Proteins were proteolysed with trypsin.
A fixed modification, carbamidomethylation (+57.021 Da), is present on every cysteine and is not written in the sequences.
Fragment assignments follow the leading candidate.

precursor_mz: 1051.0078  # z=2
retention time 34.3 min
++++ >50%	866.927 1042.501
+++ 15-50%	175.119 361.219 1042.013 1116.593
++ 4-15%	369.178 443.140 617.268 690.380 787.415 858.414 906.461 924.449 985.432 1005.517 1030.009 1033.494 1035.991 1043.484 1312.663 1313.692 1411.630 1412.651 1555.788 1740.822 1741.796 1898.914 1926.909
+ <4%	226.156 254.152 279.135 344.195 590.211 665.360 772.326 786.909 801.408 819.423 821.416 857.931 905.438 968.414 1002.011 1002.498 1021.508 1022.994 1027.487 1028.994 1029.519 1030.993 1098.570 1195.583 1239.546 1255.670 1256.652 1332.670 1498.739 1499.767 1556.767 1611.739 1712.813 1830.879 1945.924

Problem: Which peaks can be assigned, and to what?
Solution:
m/z 175.119: y1
m/z 361.219: y3
m/z 690.380: y6
m/z 819.423: y7
m/z 906.461: y8
m/z 1116.593: y10
m/z 665.360: y12 2+
m/z 786.909: y14 2+
m/z 866.927: y15 2+
m/z 924.449: y16 2+
m/z 254.152: b3
m/z 369.178: b4
m/z 985.432: b9
m/z 1195.583: b11
m/z 1411.630: b13
m/z 1611.739: b15
m/z 1740.822: b16
m/z 1926.909: b18
m/z 344.195: y3-NH3
m/z 801.408: y7-H2O
m/z 1002.498: y9-NH3
m/z 1098.570: y10-H2O
m/z 1255.670: y11-NH3
m/z 1555.788: y14-NH3
m/z 857.931: y15-H2O 2+
m/z 858.414: y15-NH3 2+
m/z 968.414: b9-NH3
m/z 226.156: a3
m/z 1712.813: a16
m/z 1898.914: a18
m/z 1042.013: p-H2O 2+
m/z 1042.501: p-NH3 2+
m/z 787.415: y14 2+ isotope

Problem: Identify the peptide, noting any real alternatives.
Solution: GPVDCGWGRPISESLESVR [99%]

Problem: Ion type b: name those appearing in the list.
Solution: b3, b4, b9, b11, b13, b15, b16 and b18.